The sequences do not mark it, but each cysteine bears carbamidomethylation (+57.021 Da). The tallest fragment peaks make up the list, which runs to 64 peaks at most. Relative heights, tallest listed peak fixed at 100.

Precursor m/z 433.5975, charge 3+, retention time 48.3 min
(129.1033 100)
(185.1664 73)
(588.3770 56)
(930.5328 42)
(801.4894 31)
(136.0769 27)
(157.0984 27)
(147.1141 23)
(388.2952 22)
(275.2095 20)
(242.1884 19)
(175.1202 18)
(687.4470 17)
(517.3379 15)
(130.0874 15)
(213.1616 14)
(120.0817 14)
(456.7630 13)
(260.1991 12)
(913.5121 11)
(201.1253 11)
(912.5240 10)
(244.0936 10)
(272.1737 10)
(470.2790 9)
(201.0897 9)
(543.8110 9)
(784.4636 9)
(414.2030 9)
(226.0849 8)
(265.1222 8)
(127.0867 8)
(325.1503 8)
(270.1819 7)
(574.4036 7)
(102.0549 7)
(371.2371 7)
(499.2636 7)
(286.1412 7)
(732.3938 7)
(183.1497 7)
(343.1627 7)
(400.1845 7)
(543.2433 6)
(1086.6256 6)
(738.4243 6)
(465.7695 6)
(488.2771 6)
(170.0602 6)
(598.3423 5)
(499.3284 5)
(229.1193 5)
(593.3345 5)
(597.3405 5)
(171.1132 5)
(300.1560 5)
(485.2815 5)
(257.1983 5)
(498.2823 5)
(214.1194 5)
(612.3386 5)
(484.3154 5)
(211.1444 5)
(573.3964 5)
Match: IVGVENVAELKK
Posterior probability: 0.99
Monoisotopic mass: 1297.7606 Da | Error: +7.8 ppm | Explained intensity: 76% | Cleavages seen: 10 of 11 | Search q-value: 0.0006 | Source protein: Glycogen phosphorylase, liver form (PYGL, P06737) | Taxon: Homo sapiens | Specificity: one end was not made by the enzyme | Residues the ladder does not order: I1-V2
Fragment annotation:
* 147.1141 = y1
* 275.2095 = y2
* 388.2952 = y3
* 517.3379 = y4
* 588.3770 = y5
* 687.4470 = y6
* 801.4894 = y7
* 930.5328 = y8
* 465.7695 = y8(2+)
* 1086.6256 = y10
* 543.8110 = y10(2+)
* 213.1616 = b2
* 270.1819 = b3
* 612.3386 = b6
* 129.1033 = y1-H2O
* 130.0874 = y1-NH3
* 257.1983 = y2-H2O
* 499.3284 = y4-H2O
* 784.4636 = y7-NH3
* 912.5240 = y8-H2O
* 913.5121 = y8-NH3
* 456.7630 = y8-H2O(2+)
* 185.1664 = a2
* 242.1884 = a3
* 157.0984 = VG internal
* 171.1132 = VA internal
* 201.0897 = AE internal
* 201.1253 = VE-CO internal
* 214.1194 = NV internal
* 226.0849 = EN-H2O internal
* 229.1193 = VE internal
* 244.0936 = EN internal
* 286.1412 = GVE internal
* 300.1560 = VAE internal
* 325.1503 = VEN-H2O internal
* 343.1627 = VEN internal
* 400.1845 = GVEN internal
* 414.2030 = ENVA internal
* 102.0549 = E immonium

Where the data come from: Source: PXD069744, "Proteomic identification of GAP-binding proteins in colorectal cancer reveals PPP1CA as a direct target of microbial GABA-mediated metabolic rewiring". The sample derives from Homo sapiens. Conditions of this sample: strain: RKO; material: cell lysate; health: colorectal cancer; treatment: glyceraldehyde 3-phosphate. Digested with trypsin. The peptide ions were fragmented by HCD; the mass spectrometer was Orbitrap Fusion Lumos.